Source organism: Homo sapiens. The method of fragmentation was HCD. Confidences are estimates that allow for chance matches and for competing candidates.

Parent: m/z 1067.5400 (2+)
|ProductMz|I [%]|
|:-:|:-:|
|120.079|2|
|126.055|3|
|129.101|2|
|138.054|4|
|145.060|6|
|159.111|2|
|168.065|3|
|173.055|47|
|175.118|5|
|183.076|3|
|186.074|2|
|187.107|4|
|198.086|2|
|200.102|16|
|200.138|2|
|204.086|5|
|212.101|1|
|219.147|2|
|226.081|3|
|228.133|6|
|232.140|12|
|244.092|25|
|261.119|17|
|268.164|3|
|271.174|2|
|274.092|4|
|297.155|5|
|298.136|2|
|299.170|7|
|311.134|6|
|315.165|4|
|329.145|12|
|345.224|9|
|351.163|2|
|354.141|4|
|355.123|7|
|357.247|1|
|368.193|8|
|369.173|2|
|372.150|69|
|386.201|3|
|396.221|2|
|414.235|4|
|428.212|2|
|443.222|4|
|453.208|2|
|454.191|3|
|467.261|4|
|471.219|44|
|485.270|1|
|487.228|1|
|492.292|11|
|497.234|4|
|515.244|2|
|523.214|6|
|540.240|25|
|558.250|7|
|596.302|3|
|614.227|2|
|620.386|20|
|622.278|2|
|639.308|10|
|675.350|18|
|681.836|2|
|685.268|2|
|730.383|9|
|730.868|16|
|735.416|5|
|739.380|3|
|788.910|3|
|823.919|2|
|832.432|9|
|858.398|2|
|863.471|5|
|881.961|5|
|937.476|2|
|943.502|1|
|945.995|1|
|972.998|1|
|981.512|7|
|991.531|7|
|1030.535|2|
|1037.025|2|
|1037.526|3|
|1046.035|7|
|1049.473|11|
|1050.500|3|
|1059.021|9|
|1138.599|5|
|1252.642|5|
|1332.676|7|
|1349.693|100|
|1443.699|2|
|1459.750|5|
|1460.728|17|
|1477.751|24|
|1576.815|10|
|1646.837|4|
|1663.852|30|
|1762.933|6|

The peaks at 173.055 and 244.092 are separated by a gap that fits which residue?
gap=71.037; residue=alanine (A); residue mass=71.037

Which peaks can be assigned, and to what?
y1 175.118, y2 232.140, y3 345.224, y4 492.292, y5 620.386, y6 735.416, y7 863.471, y8 991.531, y9 1138.599, y10 1252.642, y11 1349.693, y11++ 675.350, y12 1477.751, y12++ 739.380, y13 1576.815, y13++ 788.910, y14 1663.852, y14++ 832.432, y15 1762.933, y15++ 881.961, y16++ 945.995, y17++ 981.512, b1 173.055, b2 244.092, b3 372.150, b4 471.219, b5 558.250, y11-NH3 1332.676, y12-H2O 1459.750, y12-NH3 1460.728, y12-NH3++ 730.868, y14-NH3 1646.837, y14-NH3++ 823.919, y16-NH3++ 937.476, y17-NH3++ 972.998, b2-H2O 226.081, b3-H2O 354.141, b3-NH3 355.123, b4-H2O 453.208, b4-NH3 454.191, b5-H2O 540.240, b6-H2O 639.308, a1 145.060, a4 443.222, p-NH3++ 1059.021, int VS-CO 159.111, int VS 187.107, int AQ 200.102, int QV-CO 200.138, int PN 212.101, int QV 228.133, int QVS-H2O 297.155, int AQV 299.170, int QVS 315.165, int AQVS 386.201, int QVSV 414.235, int QPNF 487.228, Imm-F 120.079

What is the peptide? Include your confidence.
(+43.01)-EAQVSVQPNFQQDKFLGR
Conf.: 99%

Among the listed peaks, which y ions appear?
y1, y2, y3, y4, y5, y6, y7, y8, y9, y10, y11, y12, y13, y14, y15, y16 and y17.